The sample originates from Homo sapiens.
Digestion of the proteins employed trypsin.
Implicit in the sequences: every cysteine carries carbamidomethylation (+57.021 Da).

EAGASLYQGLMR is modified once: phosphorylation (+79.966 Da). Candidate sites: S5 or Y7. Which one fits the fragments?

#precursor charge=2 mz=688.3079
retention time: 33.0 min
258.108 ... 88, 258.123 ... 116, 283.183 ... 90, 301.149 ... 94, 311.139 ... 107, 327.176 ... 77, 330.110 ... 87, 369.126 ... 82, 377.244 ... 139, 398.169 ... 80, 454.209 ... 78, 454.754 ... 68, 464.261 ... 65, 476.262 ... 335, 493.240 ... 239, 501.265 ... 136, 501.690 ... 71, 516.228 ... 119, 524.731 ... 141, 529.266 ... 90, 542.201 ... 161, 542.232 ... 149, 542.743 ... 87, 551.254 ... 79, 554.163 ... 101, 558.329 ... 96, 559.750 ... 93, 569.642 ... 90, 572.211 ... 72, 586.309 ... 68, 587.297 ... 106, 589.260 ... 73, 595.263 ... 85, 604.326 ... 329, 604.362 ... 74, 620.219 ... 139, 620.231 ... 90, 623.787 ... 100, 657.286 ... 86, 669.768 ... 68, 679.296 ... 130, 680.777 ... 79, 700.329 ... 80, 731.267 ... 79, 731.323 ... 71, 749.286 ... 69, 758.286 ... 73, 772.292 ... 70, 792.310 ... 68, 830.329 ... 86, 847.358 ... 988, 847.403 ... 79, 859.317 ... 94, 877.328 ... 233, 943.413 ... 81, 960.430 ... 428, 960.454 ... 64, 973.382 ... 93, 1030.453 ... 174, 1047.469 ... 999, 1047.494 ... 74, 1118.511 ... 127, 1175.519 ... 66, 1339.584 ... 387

The modification lies on Y7, hence EAGASLY[Phospho]QGLMR. Agreement with b6 at 529.266, y6 at 847.358 and y7 at 960.430 is found for Y7 but not for S5.

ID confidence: firm, 99%
Fragment annotation: 258.108 = b3, 311.139 = b4-H2O, 398.169 = b5-H2O, 476.262 = y4, 501.265 = a6, 529.266 = b6, 542.201 = LY[Phospho]QG internal, 551.254 = y9-NH3^2+, 559.750 = y9^2+, 572.211 = SLY[Phospho]Q internal, 587.297 = y5-NH3, 604.326 = y5, 623.787 = y11^2+, 679.296 = precursor-H2O^2+, 772.292 = b7, 830.329 = y6-NH3, 847.358 = y6, 943.413 = y7-NH3, 960.430 = y7, 1030.453 = y8-NH3, 1047.469 = y8, 1118.511 = y9, 1175.519 = y10